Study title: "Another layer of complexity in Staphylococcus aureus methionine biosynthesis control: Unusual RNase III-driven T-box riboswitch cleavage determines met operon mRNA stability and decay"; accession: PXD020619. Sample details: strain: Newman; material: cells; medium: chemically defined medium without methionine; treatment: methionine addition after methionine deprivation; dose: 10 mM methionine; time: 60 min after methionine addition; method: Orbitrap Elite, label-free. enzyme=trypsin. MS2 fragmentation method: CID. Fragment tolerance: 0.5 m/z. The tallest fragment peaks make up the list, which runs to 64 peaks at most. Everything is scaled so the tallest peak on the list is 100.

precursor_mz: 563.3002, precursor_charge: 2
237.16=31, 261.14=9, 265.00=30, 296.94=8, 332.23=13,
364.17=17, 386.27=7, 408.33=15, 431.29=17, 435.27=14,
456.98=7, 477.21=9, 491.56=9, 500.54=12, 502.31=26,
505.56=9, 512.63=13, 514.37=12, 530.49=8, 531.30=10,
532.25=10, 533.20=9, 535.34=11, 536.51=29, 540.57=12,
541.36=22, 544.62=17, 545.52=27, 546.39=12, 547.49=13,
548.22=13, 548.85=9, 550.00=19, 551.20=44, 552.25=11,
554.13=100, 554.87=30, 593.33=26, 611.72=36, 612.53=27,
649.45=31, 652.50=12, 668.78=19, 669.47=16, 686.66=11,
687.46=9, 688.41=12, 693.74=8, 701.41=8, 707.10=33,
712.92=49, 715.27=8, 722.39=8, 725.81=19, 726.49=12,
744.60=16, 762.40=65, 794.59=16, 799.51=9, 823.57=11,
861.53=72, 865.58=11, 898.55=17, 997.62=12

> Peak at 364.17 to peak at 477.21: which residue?
The residue matching the gap of 113.04 is leucine or isoleucine (L/I), residue mass 113.08.

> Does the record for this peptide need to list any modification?
Yes; oxidation on M5.

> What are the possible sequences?
TYVIM(+15.99)GIANK
Estimated confidence: very strong

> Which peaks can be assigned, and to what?
261.14 -> y2 | 332.23 -> y3 | 502.31 -> y5 | 649.45 -> y6 | 762.40 -> y7 | 861.53 -> y8 | 431.29 -> y8 2+ | 265.00 -> b2 | 364.17 -> b3 | 477.21 -> b4 | 865.58 -> b8 | 237.16 -> a2 | 554.13 -> p-H2O 2+

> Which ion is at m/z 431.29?
m/z 431.29 is assigned as y8 2+, that is, the last 8 residues (VIMGIANK), charge 2+.

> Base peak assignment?
m/z 554.13 represents p-H2O 2+, namely the whole peptide after loss of water.

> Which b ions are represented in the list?
b2, b3, b4 and b8.

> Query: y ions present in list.
y2, y3, y5, y6, y7 and y8.